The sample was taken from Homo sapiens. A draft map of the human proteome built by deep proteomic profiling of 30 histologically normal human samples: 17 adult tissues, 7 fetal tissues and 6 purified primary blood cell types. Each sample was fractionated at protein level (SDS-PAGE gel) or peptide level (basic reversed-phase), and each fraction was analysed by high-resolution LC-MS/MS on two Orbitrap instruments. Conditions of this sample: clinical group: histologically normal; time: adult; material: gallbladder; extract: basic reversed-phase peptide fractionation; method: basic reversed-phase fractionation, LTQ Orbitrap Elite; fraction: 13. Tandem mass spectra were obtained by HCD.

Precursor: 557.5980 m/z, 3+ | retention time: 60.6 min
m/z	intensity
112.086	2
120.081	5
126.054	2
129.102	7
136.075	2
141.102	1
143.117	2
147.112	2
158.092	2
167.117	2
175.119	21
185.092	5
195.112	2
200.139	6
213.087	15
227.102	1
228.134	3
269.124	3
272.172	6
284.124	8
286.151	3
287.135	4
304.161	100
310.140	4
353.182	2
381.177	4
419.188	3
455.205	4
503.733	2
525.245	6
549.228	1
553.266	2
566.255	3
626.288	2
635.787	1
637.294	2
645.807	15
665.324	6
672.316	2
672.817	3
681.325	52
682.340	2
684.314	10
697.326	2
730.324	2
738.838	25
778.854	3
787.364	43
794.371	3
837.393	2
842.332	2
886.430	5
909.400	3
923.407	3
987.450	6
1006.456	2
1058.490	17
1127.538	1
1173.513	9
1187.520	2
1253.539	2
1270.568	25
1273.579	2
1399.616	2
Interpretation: PPDAPNREEVFDER
Est. probability: 0.99
Other possibilities: nothing close
Cleavages seen: 11 of 13
Protein match: Vinculin (VCL, P18206)
Protein positions: 616-629
Order not fixed by the main ion series: P5-R7
Ions assigned:
| m/z | ion |
|---|---|
| 112.086 | immonium R-NH3 |
| 120.081 | immonium F |
| 158.092 | y1-NH3 |
| 167.117 | a2 |
| 175.119 | y1 |
| 185.092 | int PD-CO |
| 195.112 | b2 |
| 213.087 | int PD |
| 284.124 | int PDA |
| 286.151 | y2-H2O |
| 287.135 | y2-NH3 |
| 304.161 | y2 |
| 310.140 | b3 |
| 353.182 | a4 |
| 381.177 | b4 |
| 419.188 | y3 |
| 503.733 | b9++ |
| 525.245 | y13+++ |
| 549.228 | y4-NH3 |
| 553.266 | b10++ |
| 566.255 | y4 |
| 626.288 | int PNREE |
| 637.294 | y10-NH3++ |
| 645.807 | y10++ |
| 665.324 | y5 |
| 672.316 | y11-H2O++ |
| 672.817 | y11-NH3++ |
| 681.325 | y11++ |
| 684.314 | b12++ |
| 730.324 | y12-NH3++ |
| 738.838 | y12++ |
| 778.854 | y13-NH3++ |
| 787.364 | y13++ |
| 794.371 | y6 |
| 923.407 | y7 |
| 1006.456 | b9 |
| 1273.579 | y10-NH3 |